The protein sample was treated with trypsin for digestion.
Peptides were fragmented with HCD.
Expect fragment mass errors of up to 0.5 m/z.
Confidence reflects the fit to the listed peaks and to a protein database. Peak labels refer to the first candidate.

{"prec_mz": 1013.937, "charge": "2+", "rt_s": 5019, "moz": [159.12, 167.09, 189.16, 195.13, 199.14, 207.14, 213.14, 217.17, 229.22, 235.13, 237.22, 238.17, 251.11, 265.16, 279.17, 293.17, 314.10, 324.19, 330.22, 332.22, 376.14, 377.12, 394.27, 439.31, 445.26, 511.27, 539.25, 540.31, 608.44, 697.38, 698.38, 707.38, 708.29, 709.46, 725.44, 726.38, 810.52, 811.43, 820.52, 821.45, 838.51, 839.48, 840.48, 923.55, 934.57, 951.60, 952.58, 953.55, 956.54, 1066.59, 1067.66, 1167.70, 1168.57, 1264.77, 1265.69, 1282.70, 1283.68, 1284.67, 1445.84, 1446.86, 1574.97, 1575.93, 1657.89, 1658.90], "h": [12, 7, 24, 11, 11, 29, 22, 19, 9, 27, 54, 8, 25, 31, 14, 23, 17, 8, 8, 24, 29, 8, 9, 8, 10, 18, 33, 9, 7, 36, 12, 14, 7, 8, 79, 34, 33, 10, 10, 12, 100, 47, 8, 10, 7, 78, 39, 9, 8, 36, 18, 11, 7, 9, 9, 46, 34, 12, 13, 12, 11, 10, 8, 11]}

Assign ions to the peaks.
838.51,b(7)
725.44,b(6)
951.60,b(8)
839.48,b(7) M+1
1282.70,b(11)
952.58,b(8) M+1
1066.59,b(9)
697.38,a(6)
1283.68,b(11) M+1
726.38,b(6) M+1
539.25,b(5)
810.52,a(7)
189.16,y(2)
1067.66,b(9) M+1
511.27,a(5)
707.38,b(6)-H2O
1445.84,b(12)
1446.86,b(12) M+1
159.12,imm. W
821.45,b(7)-NH3
1167.70,b(10)
1658.90,b(14)-NH3
820.52,b(7)-H2O
923.55,a(8)
1265.69,b(11)-NH3
540.31,b(5) M+1
1657.89,b(14)-H2O
934.57,b(8)-NH3
1168.57,b(10) M+1

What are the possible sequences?
GNDDHWIIDTDYETYAV - confident, 99%